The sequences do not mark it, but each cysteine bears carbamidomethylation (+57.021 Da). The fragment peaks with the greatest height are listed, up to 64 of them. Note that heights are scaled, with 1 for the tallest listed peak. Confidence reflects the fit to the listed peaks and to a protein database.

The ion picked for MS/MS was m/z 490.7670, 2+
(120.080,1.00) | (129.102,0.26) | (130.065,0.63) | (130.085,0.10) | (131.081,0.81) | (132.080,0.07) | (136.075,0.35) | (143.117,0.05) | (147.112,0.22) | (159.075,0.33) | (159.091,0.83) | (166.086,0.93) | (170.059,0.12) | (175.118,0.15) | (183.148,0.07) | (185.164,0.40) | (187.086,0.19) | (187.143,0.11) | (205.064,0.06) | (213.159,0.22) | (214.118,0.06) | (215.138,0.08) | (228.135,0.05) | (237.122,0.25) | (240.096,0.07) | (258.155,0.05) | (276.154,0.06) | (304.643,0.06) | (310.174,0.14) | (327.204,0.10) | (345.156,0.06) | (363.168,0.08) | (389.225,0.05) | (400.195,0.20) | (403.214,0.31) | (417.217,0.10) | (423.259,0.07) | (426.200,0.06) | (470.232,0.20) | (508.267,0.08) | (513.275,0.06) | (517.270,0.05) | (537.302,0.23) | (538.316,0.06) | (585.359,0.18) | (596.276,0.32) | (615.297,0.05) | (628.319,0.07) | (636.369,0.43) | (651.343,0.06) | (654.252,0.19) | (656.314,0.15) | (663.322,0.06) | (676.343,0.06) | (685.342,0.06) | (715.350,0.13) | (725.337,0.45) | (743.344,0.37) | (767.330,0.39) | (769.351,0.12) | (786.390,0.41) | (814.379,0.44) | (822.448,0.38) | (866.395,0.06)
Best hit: SAWVNLYK
Chance of being right: 90%
Formula: C47H69N11O12
Monoisotopic mass: 979.5127 Da
Error: +6.9 ppm
Explained intensity: 35%
Backbone bonds with an ion: 6 of 7
From protein: Complex 1 LYR protein domain-containing protein (CELE_F53G2.12, A0A2R8F5A8)
Organism: Caenorhabditis elegans
Measured neutral mass: 979.519 Da
Residues whose order the peaks leave open: S1-A2
Peaks accounted for: 129.102 y(1)-H2O+, 130.085 y(1)-NH3+, 131.081 a(2)+, 136.075 imm(Y), 147.112 y(1)+, 159.075 b(2)+, 159.091 imm(W), 310.174 y(2)+, 327.204 internal-VNL, 345.156 b(3)+, 400.195 internal-WVN, 403.214 y(6)-NH3++, 423.259 y(3)+, 537.302 y(4)+, 636.369 y(5)+, 822.448 y(6)+

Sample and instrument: The biological material was derived from Caenorhabditis elegans. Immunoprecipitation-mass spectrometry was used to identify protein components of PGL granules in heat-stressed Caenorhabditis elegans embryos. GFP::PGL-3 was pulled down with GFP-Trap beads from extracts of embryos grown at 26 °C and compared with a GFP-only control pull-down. The proteins had been digested by trypsin. Setup: Orbitrap Exploris 480, HCD.